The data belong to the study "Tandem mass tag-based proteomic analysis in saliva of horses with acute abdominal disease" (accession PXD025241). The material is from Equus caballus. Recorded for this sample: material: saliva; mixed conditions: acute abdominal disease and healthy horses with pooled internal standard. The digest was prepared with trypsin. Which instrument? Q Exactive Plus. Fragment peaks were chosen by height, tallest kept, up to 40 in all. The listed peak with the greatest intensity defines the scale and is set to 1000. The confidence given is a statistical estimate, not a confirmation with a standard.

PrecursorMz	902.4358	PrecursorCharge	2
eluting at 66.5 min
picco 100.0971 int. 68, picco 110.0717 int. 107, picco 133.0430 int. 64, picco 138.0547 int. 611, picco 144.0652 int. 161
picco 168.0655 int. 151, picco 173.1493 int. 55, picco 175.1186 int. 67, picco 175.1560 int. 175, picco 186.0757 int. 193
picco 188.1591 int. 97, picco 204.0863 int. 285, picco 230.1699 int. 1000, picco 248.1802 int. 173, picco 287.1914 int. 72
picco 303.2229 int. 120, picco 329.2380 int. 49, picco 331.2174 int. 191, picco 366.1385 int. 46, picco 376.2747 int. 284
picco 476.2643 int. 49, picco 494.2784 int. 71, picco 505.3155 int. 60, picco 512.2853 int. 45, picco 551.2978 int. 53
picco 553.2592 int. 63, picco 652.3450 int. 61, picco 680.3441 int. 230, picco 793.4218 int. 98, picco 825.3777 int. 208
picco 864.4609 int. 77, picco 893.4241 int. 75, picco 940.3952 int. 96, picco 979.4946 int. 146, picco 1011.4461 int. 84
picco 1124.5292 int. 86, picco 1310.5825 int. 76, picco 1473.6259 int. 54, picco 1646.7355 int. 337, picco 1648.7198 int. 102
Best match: [TMT6plex]-TYGELADC[Carbamidomethyl]C[Carbamidomethyl]EK[TMT6plex], 99%
Modifications: a TMT 6/10/11-plex tag on the N-terminus, carbamidomethylation on C8, carbamidomethylation on C9 and a TMT 6/10/11-plex tag on K11; Elemental formula: C70[13C]8H124N16[15N]2O26S2; Share of listed intensity explained: 53%; Cleavages seen: 9 of 10; Source protein: Albumin (ALB, P35747); Location: 107-117; Specificity: one end was not made by the enzyme; Order not fixed by the main ion series: none
Fragment matches: 230.1699 [cleaved tag] | 376.2747 [y1] | 680.3441 [b4] | 825.3777 [y4] | 331.2174 [b1] | 979.4946 [b7] | 303.2229 [a1] | 793.4218 [b5] | 940.3952 [y5] | 1124.5292 [y7] | 1011.4461 [y6] | 864.4609 [b6] | 1310.5825 [y9] | 893.4241 [parent-H2O^2] | 494.2784 [b2] | 133.0430 [imm(C(cam))] | 652.3450 [a4] | 505.3155 [y2] | 1473.6259 [y10] | 551.2978 [b3] | 476.2643 [b2-H2O]